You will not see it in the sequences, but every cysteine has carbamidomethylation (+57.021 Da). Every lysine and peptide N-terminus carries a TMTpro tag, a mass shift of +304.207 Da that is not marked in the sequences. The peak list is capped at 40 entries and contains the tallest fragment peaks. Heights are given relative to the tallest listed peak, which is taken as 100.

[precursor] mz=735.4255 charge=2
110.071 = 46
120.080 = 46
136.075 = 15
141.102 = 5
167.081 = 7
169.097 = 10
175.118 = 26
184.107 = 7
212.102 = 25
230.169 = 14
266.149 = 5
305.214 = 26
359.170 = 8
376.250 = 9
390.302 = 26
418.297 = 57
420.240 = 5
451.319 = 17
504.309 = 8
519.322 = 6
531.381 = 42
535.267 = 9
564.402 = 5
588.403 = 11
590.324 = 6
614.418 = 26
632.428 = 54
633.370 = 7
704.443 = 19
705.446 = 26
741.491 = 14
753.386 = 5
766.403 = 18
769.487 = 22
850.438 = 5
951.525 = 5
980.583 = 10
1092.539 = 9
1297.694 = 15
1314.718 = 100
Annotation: 175.118 = y1 +R; 704.443 = y6; 376.250 = b1 +A; 504.309 = b2 +Q; 766.403 = b4 +FD; 633.370 = b3-H2O; 120.080 = imm. F; 305.214 = whole tag
Putative peptide: AQFDLAFVVR, high
Mods: only the fixed ones; Chemical formula: C63[13C]7H109N15[15N]2O17; Precursor error: +0.1 ppm; Share of listed intensity explained: 20%; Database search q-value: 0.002

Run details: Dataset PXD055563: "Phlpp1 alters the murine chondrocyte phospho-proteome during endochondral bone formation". Sample source (organism): Mus musculus. Experimental condition: material: chondrocytes; extract: total protein (unenriched); fraction: 12. Cleaved with trypsin. What were the spectra measured on? Orbitrap Fusion Lumos.